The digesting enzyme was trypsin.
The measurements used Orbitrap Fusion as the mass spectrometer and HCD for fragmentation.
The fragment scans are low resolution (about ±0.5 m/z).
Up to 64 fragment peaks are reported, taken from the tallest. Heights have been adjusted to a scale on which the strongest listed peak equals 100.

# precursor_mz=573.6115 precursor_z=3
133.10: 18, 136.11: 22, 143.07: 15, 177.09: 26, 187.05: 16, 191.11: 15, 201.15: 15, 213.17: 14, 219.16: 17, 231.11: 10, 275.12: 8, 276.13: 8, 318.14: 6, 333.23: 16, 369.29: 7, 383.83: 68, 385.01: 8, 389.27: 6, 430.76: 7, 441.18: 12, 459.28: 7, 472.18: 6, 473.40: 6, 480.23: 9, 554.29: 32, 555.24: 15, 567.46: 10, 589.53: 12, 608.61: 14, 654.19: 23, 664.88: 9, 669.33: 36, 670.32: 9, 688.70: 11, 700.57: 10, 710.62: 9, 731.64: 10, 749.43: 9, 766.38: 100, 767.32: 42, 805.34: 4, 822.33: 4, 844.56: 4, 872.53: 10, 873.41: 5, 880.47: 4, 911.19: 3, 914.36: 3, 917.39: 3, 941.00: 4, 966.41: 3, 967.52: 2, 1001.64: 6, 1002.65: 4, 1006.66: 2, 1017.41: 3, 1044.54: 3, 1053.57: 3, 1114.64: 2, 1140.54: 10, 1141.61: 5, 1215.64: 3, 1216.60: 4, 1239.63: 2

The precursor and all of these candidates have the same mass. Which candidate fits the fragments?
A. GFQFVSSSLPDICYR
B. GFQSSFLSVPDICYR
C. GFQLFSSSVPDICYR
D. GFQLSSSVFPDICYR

A (GFQFVSSSLPDICYR). A count of matched b and y ions gives 11 for A, 8 for B, 7 for C and 6 for D.

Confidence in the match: confident, 99%
Annotation:
imm. Y: 136.11
a2+: 177.09
b2-H2O+: 187.05
b3+: 333.23
y6++: 383.83
y3+: 441.18
b4+: 480.23
y4+: 554.29
y4+ 13C: 555.24
y5+: 669.33
y5+ 13C: 670.32
y6+: 766.38
y6+ 13C: 767.32
y8+: 966.41
y8+ 13C: 967.52
y9+: 1053.57
y10+: 1140.54
y10+ 13C: 1141.61
y11+: 1239.63